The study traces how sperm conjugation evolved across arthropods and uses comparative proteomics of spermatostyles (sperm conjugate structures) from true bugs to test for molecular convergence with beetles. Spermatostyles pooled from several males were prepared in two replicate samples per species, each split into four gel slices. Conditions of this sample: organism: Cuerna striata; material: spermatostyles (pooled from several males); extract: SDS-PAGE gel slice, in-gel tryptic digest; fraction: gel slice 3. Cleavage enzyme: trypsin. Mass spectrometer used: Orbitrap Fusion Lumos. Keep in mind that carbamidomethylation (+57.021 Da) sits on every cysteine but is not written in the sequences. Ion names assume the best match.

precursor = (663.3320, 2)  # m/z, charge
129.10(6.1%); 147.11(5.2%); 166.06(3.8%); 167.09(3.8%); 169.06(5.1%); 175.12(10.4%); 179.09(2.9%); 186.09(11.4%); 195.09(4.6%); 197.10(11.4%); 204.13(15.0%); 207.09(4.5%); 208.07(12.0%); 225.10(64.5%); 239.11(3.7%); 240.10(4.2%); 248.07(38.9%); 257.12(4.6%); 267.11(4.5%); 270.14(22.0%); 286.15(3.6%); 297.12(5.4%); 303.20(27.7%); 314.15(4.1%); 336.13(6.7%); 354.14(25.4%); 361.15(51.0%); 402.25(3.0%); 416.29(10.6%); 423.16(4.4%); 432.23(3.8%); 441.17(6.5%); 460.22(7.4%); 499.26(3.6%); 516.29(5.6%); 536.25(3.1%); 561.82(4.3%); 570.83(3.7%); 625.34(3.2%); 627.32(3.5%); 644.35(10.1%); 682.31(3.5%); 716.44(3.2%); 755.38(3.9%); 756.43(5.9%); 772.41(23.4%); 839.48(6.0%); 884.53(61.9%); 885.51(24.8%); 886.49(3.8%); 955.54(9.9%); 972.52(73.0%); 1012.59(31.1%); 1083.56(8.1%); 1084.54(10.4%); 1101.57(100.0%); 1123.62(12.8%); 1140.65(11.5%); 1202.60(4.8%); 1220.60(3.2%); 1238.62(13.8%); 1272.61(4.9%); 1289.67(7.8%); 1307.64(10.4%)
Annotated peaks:
175.12	y1
402.25	y3
516.29	y4
644.35	y5
772.41	y6
972.52	y8
1101.57	y9
1238.62	y10
225.10	b2
354.14	b3
441.17	b4
682.31	b6
286.15	y2-17
499.26	y4-17
627.32	y5-17
755.38	y6-17
1083.56	y9-18
1084.54	y9-17
1220.60	y10-18
207.09	b2-18
336.13	b3-18
423.16	b4-18
536.25	b5-18
197.10	a2
239.11	int HE-28
257.12	int QQ
267.11	int HE
Interpretation: SHESLQQNVQR (99%)
PTMs: none
Calculated monoisotopic mass: 1324.6484 Da
Share of listed intensity explained: 48%
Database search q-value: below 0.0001
Protein: 60S ribosomal protein L13 (g.8822, A0A1B6FQB9)
Position in protein: 119-129
Order not shown by the fragments: V9-Q10